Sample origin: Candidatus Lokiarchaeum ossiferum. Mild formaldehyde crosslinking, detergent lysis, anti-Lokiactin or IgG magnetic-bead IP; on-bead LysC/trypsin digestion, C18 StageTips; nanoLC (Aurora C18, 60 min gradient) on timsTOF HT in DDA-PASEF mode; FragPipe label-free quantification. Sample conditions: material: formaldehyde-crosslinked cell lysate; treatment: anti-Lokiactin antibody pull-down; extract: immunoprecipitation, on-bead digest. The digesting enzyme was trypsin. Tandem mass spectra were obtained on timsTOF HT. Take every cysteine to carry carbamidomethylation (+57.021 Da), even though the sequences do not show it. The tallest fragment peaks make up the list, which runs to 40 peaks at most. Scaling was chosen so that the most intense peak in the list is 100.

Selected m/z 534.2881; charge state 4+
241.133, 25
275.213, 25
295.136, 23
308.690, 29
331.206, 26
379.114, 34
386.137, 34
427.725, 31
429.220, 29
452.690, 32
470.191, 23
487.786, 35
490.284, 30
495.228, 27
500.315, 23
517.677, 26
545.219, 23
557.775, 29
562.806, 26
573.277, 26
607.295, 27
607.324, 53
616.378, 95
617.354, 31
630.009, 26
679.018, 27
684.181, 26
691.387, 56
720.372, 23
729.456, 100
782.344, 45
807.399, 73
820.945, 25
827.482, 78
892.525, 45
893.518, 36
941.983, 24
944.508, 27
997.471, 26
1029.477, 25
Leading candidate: VFSGSLHQGDTIYLVNQKK
Reliability: 90%
Elemental formula: C96H152N26O29
Calculated mass: 2133.1219 Da
Share of listed intensity explained: 26%
Bonds covered: 6 of 18
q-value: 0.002
Source protein: Elongation factor 2 (NEF87_001175, A0ABY6HN09)
Peak labels:
y2: 275.213
y5(2+): 308.690
y5: 616.378
y17(3+): 630.009
y18(3+): 679.018
y6: 729.456
y7: 892.525
y17(2+): 944.508